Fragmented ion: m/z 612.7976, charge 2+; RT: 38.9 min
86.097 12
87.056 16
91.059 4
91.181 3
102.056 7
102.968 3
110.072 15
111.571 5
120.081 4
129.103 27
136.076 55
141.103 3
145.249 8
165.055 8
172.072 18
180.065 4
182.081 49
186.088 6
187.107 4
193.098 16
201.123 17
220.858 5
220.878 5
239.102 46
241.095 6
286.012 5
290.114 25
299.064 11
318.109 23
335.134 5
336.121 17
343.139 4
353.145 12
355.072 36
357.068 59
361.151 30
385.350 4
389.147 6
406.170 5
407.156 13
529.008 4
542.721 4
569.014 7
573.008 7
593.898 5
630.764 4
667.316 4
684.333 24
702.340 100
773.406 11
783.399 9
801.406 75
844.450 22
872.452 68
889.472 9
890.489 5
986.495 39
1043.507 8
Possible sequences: {"EVRSTEVANGY": "99%"}
PTMs: none
Monoisotopic mass: 1223.5782 Da
Backbone bonds with an ion: 5 of 10
Species: Homo sapiens
Fragment matches:
86.097 12 ?
87.056 16 imm(N)
91.059 4 ?
91.181 3 ?
102.056 7 a1
102.968 3 ?
110.072 15 ?
111.571 5 ?
120.081 4 ?
129.103 27 ?
136.076 55 imm(Y)
141.103 3 ?
145.249 8 ?
165.055 8 ?
172.072 18 internal-NG
180.065 4 ?
182.081 49 y1
186.088 6 internal-AN
187.107 4 ?
193.098 16 ?
201.123 17 a2
220.858 5 ?
220.878 5 ?
239.102 46 y2
241.095 6 ?
286.012 5 ?
290.114 25 ?
299.064 11 ?
318.109 23 ?
335.134 5 y3-H2O
336.121 17 y3-NH3
343.139 4 ?
353.145 12 y3
355.072 36 ?
357.068 59 ?
361.151 30 ?
385.350 4 ?
389.147 6 ?
406.170 5 y4-H2O
407.156 13 y4-NH3
529.008 4 ?
542.721 4 ?
569.014 7 ?
573.008 7 ?
593.898 5 ?
630.764 4 ?
667.316 4 ?
684.333 24 b6-H2O
702.340 100 b6
773.406 11 ?
783.399 9 b7-H2O
801.406 75 b7
844.450 22 a8
872.452 68 b8
889.472 9 ?
890.489 5 ?
986.495 39 b9
1043.507 8 b10

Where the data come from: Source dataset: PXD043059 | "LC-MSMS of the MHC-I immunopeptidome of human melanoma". Sample source (organism): Homo sapiens. Protease digestion: not performed. Instrument of acquisition: orbitrap.